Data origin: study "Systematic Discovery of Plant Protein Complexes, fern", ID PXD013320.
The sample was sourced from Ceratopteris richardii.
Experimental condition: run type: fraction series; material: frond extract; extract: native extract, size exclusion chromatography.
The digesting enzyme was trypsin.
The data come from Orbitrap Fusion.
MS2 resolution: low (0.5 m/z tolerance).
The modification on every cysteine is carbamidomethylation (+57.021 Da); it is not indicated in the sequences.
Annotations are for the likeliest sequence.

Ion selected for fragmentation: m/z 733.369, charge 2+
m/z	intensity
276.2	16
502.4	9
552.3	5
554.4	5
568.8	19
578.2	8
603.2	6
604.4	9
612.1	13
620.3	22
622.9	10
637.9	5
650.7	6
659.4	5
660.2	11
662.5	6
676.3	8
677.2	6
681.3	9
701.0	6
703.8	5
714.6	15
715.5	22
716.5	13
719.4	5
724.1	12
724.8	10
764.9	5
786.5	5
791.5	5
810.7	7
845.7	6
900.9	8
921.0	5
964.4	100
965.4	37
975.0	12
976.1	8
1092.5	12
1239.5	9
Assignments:
y6 552.3
y7 681.3
y10 964.4
y11 1092.5
y12 1239.5
y12²⁺ 620.3
b4 502.4
y10 13C 965.4
Candidate: LIFQPGEEGYGGAK
Confidence: firm, 99%
Close rivals: none found
Molecular formula: C67H100N16O21
Calculated monoisotopic mass: 1464.7249 Da
Share of listed intensity explained: 42%
Backbone bonds with an ion: 5 of 13
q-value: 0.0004
Protein match: Peptidase M20 dimerisation domain-containing protein (KP509_33G040500, A0A8T2QPA9)
Observed mass: 1464.723 Da
Order not fixed by the main ion series: P5-E7, G9-K14